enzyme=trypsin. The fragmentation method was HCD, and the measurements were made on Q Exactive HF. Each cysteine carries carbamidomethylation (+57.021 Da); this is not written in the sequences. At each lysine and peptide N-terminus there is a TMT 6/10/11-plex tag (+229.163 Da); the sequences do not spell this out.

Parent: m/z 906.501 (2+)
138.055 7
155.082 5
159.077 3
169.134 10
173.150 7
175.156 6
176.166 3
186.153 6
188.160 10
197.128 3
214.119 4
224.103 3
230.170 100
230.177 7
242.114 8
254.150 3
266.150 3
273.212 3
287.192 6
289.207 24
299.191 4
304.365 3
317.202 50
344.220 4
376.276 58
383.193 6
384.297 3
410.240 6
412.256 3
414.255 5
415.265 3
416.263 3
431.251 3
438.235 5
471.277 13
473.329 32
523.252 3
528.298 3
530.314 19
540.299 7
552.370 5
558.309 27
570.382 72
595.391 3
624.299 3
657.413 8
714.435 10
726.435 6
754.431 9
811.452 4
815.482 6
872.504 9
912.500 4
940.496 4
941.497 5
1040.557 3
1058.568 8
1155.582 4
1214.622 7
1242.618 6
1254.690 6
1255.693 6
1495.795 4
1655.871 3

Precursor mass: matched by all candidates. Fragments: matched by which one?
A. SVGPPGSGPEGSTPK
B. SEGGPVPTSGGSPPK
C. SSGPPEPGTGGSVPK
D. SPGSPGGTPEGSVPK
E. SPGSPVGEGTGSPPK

Candidate E, SPGSPVGEGTGSPPK.

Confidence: 99%
Assignments: 376.276 = y1 | 473.329 = y2 | 570.382 = y3 | 657.413 = y4 | 714.435 = y5 | 815.482 = y6 | 872.504 = y7 | 1058.568 = y9 | 1254.690 = y11 | 1495.795 = y14 | 317.202 = b1 | 414.255 = b2 | 471.277 = b3 | 558.309 = b4 | 754.431 = b6 | 811.452 = b7 | 940.496 = b8 | 1155.582 = b11 | 1242.618 = b12 | 552.370 = y3-H2O | 1040.557 = y9-H2O | 540.299 = b4-H2O | 289.207 = a1 | 530.314 = a4 | 726.435 = a6 | 912.500 = a8 | 1214.622 = a12 | 155.082 = internal-PG | 159.077 = internal-GT | 169.134 = internal-PV-CO | 197.128 = internal-PV | 224.103 = internal-PGS-H2O | 242.114 = internal-PGS | 254.150 = internal-PVG | 383.193 = internal-PVGE | 438.235 = internal-PGSPV | 230.170 = whole tag | 941.497 = b8 M+1 | 1255.693 = y11 M+1